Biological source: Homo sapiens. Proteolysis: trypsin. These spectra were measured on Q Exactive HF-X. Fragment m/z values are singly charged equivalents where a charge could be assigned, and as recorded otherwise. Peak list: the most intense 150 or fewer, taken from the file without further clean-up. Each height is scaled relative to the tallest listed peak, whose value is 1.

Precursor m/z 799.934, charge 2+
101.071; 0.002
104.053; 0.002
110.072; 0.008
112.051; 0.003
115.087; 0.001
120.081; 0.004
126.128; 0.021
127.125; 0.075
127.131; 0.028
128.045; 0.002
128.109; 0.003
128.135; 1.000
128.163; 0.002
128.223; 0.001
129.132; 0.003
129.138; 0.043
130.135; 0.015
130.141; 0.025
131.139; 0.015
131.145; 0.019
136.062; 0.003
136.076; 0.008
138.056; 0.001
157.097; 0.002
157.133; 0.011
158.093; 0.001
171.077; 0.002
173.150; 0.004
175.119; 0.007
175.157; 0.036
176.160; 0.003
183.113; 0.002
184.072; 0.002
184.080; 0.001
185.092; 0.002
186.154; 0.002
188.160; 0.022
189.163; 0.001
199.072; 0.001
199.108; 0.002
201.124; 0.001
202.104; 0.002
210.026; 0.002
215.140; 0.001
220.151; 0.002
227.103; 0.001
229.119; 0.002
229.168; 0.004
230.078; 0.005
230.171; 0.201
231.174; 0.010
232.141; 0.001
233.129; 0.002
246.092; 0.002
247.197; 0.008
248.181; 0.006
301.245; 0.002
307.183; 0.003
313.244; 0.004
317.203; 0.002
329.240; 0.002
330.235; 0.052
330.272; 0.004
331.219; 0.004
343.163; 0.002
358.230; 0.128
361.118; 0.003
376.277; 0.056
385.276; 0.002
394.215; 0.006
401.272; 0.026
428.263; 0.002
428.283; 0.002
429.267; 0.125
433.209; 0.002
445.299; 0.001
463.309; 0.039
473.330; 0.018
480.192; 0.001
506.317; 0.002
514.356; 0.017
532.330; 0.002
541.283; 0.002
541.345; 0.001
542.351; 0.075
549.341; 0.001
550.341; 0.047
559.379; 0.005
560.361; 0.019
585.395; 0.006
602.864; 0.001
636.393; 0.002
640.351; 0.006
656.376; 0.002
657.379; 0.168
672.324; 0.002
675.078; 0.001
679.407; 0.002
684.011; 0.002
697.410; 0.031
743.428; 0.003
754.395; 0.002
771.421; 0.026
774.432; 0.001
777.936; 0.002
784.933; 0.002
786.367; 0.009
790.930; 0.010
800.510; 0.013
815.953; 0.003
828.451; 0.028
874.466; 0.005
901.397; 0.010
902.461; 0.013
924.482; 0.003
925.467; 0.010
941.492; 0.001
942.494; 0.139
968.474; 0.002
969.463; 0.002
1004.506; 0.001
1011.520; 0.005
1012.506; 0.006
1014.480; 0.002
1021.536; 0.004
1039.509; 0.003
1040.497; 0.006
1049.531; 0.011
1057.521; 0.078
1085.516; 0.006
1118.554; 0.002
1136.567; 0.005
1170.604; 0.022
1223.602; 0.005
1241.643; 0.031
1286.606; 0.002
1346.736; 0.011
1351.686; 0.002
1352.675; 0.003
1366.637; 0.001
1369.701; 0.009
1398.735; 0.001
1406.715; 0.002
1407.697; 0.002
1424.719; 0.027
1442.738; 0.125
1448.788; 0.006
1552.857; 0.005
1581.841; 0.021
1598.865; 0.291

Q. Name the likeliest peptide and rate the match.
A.
- [TMT6plex]-QALDNMFSSK[TMT6plex] (prob. 99%)

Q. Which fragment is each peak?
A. 128.135: tag reporter, 1598.865: parent, 230.171: tag ion, 657.379: b4, 942.494: y6, 358.230: b1, 429.267: b2, 1057.521: y7, 542.351: b3, 127.125: tag reporter, 376.277: y1, 330.235: a1, 550.341: y3, 129.138: tag reporter, 463.309: y2, 697.410: y4, 1241.643: y9, 828.451: y5, 127.131: tag reporter, 401.272: a2, 771.421: b5, 130.141: tag reporter, 1170.604: y8, 126.128: tag reporter, 131.145: tag reporter, 514.356: a3, 130.135: tag reporter, 131.139: tag reporter, 902.461: b6, 1049.531: b7, 925.467: y6-NH3, 231.174: tag ion 13C, 790.930: parent-H2O^2, 1040.497: y7-NH3, 640.351: b4-NH3, 874.466: a6, 230.078: int. DN, 1223.602: b9, 1136.567: b8, 1021.536: a7, 120.081: Imm-F, 129.132: tag reporter, 924.482: y6-H2O, 361.118: int. DNM, 743.428: a5, 1039.509: y7-H2O, 101.071: Imm-Q, 1118.554: b8-H2O, 343.163: int. LDN, 754.395: b5-NH3, 104.053: Imm-M, 229.119: int. LD, 532.330: y3-H2O, 246.092: int. NM, 445.299: y2-H2O, 201.124: int. LD-CO, 480.192: int. NMFS

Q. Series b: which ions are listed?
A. b1, b2, b3, b4, b5, b6, b7, b8 and b9.

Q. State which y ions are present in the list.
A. y1, y2, y3, y4, y5, y6, y7, y8 and y9.

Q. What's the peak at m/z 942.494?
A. m/z 942.494 represents y6, namely the last 6 residues (NMFSSK), charge 1+.